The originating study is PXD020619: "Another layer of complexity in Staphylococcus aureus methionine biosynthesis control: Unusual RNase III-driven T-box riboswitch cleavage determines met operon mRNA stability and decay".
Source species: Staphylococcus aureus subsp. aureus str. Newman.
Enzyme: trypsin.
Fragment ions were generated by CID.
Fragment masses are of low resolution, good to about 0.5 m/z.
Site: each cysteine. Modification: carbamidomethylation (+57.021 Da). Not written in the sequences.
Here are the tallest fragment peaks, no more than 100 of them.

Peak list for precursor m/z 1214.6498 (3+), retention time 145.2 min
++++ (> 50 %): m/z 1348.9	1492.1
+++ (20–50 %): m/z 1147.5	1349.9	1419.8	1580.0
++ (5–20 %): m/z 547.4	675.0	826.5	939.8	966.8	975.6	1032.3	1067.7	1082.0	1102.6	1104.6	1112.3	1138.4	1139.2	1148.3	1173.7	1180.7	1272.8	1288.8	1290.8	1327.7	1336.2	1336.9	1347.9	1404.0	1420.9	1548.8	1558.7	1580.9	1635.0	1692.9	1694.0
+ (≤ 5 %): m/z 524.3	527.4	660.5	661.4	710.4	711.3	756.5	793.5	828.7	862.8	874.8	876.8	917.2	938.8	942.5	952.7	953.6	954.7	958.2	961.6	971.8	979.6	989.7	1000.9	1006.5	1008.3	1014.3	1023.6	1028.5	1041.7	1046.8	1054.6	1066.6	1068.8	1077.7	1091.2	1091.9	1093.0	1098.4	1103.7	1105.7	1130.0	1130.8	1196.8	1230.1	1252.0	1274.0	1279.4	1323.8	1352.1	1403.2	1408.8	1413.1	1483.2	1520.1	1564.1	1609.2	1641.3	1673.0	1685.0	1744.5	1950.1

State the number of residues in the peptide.
Residue count: 34.

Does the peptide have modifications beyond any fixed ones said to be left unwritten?
Yes, the peptide carries a heavy SILAC label on K13 and a heavy SILAC label on K34.

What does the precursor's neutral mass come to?
First m/z − 1.00728, then × 3: 3640.928 Da.

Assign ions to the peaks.
527.4	y5
826.5	y8
1067.7	y10
1180.7	y11
1348.9	y13
675.0	y13²⁺
1419.8	y14
1580.0	y15
1692.9	y16
1336.2	y25²⁺
1492.1	y28²⁺
1548.8	y29²⁺
547.4	b5
660.5	b6
1635.0	b15
1950.1	b18
975.6	b18²⁺
1112.3	b20²⁺
1147.5	b21²⁺
1408.8	b26²⁺
1744.5	b33²⁺
953.6	b9-H2O
966.8	b18-H2O²⁺
1349.9	y13 iso1
1420.9	y14 iso1
1580.9	y15 iso1
1694.0	y16 iso1

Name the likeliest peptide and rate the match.
DFVNALPTLPDSK(+8.01)EVESVICAPAIQLDALTTAVK(+8.01) (confident)

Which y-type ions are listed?
y5, y8, y10, y11, y13, y14, y15, y16, y25, y28 and y29.

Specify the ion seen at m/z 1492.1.
The peak at m/z 1492.1 is the ion y28²⁺, which here means the last 28 residues (PTLPDSKEVESVICAPAIQLDALTTAVK), charge 2+.

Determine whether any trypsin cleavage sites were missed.
No missed cleavages.

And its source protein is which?
Triosephosphate isomerase (tpiA, A6QF83), residues 21 to 54.